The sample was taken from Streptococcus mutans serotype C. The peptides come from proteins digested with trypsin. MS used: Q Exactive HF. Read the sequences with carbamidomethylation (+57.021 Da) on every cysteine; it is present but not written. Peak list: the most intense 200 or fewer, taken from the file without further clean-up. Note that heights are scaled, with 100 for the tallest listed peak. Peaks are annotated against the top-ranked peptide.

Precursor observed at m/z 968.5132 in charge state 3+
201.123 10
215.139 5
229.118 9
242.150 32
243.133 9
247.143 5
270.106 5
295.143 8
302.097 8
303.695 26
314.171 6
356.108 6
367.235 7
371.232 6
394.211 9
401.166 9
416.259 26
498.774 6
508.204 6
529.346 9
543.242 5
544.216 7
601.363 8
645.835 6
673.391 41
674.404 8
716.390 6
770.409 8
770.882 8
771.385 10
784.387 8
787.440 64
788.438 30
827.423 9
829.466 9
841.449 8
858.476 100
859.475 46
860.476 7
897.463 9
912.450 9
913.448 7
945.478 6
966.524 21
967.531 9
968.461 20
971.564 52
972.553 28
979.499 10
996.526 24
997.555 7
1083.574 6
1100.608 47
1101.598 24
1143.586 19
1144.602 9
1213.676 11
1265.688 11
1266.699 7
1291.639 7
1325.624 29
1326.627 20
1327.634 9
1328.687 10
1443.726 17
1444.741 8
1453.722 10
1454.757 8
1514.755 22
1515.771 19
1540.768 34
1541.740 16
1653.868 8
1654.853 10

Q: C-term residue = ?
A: Arginine (R).

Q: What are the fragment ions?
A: 416.259 (y4); 529.346 (y5 +L); 673.391 (y7 +GS); 787.440 (y8 +N); 858.476 (y9 +A); 971.564 (y10 +I); 1100.608 (y11 +E); 1213.676 (y12 +L); 1328.687 (y13 +D); 1443.726 (y14 +D); 1514.755 (y15 +A); 242.150 (b2 +LQ); 784.387 (b7); 897.463 (b8 +L); 996.526 (b9 +V); 1143.586 (b10 +F); 770.409 (y8-NH3); 841.449 (y9-NH3); 1083.574 (y11-NH3); 945.478 (y18-H2O^2); 979.499 (b9-NH3); 201.123 (SL internal); 215.139 (LE-CO internal); 229.118 (DL internal); 243.133 (LE internal); 247.143 (VF internal); 295.143 (FF internal); 302.097 (ADD internal); 394.211 (VFF internal); 401.166 (VADD internal); 788.438 (y8+i); 859.475 (y9+i); 860.476 (y9+2i); 1444.741 (y14+i); 1515.771 (y15+i)

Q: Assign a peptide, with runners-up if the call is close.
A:
#1 LQLEANDLVFFVADDLEIANGSLGALR [very high]
Likely interfering peptide: LAEEDPTFRVETNVETGETVISGMGELHLDVLVDR (4+, m/z 968.49): 314.171 (b3); 601.363 (y5); 716.390 (y6); 1540.768 (y14)